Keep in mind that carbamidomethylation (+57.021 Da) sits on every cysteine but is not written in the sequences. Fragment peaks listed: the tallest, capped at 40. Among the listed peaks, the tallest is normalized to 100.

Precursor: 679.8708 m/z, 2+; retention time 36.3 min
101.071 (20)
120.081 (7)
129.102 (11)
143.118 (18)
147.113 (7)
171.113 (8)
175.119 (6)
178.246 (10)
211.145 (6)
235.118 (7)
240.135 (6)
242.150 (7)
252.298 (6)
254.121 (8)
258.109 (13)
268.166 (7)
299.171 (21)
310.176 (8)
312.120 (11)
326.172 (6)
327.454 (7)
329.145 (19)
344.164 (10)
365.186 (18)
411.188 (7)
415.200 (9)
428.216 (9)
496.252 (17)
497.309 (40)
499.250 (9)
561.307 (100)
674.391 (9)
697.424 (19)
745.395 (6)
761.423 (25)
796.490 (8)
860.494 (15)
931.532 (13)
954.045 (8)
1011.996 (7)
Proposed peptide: GIQEAVSIPVM(+15.99)AK
Confidence: 99%
Modified residues: oxidation on M11 | Molecular formula: C59H103N15O19S | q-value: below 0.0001 | From protein: Pyridoxal 5'-phosphate synthase subunit PdxS (pdxS, A0A0S3UJQ7) | Species: Prevotella intermedia
Marked peaks:
101.071 (20) "imm Q"
120.081 (7) "unknown"
129.102 (11) "y1-18"
143.118 (18) "a2"
147.113 (7) "y1"
171.113 (8) "b2"
175.119 (6) "unknown"
178.246 (10) "unknown"
211.145 (6) "int(IP)"
235.118 (7) "unknown"
240.135 (6) "unknown"
242.150 (7) "int(IQ)"
252.298 (6) "unknown"
254.121 (8) "unknown"
258.109 (13) "int(QE)"
268.166 (7) "unknown"
299.171 (21) "b3"
310.176 (8) "unknown"
312.120 (11) "unknown"
326.172 (6) "unknown"
327.454 (7) "unknown"
329.145 (19) "int(QEA)"
344.164 (10) "int(PVM(+15.99))"
365.186 (18) "y3"
411.188 (7) "b4-17"
415.200 (9) "int(PVM(+15.99)A)"
428.216 (9) "b4"
496.252 (17) "unknown"
497.309 (40) "y5-64"
499.250 (9) "b5"
561.307 (100) "y5"
674.391 (9) "y6"
697.424 (19) "y7-64"
745.395 (6) "unknown"
761.423 (25) "y7"
796.490 (8) "y8-64"
860.494 (15) "y8"
931.532 (13) "y9"
954.045 (8) "unknown"
1011.996 (7) "unknown"

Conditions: Source species: Prevotella intermedia ATCC 25611 = DSM 20706. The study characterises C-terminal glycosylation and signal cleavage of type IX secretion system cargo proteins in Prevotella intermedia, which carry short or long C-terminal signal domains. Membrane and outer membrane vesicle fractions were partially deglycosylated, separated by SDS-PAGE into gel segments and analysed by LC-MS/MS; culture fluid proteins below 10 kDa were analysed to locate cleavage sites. Sample details: strain: ATCC 25611; medium: brain-heart infusion and tryptic soy broth with hemin, vitamin K and cysteine; time: 24 h growth. Protease for the digest: trypsin. Measured on Orbitrap Fusion Lumos.